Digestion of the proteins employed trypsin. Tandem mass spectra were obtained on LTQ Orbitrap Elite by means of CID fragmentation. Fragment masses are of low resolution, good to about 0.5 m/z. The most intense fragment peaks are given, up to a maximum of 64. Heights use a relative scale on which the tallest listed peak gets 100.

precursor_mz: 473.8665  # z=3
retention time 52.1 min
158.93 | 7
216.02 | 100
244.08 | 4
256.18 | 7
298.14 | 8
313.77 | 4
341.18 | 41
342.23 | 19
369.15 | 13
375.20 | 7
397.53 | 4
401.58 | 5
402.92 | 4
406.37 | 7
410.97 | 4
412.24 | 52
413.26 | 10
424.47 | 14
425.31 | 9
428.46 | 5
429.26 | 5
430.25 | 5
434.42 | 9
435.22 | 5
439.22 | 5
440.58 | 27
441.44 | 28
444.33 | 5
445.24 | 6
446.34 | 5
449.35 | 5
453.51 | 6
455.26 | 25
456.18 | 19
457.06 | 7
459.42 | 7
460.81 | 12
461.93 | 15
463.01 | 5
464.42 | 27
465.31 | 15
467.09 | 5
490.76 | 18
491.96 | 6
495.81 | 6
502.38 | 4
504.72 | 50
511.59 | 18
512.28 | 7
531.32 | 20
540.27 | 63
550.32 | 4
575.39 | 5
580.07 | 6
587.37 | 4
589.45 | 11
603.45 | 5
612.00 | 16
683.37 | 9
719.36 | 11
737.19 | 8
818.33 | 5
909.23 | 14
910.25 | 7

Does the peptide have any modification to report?
Yes. To be listed: phosphorylation on S3.

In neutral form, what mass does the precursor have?
Computed: 1418.578 Da. Method: (m/z − 1.00728) × 3.

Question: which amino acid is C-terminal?
Lysine, i.e. K.

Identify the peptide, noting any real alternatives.
1) DMS[Phospho]PPEGDVAPPK: 99%

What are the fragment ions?
* 244.08 = y2
* 313.77 = y6 2+
* 341.18 = y3
* 369.15 = b6 2+
* 412.24 = y4
* 413.26 = y4 M+1
* 441.44 = parent-H3PO4 3+
* 455.26 = y9 2+ or b8 2+
* 504.72 = b9 2+
* 531.32 = b10-H2O 2+
* 540.27 = b10 2+
* 587.37 = y11 2+
* 683.37 = y7
* 737.19 = b6
* 909.23 = b8

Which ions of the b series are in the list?
b6, b8, b9 and b10.

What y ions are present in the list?
y2, y3, y4, y6, y7 and y11.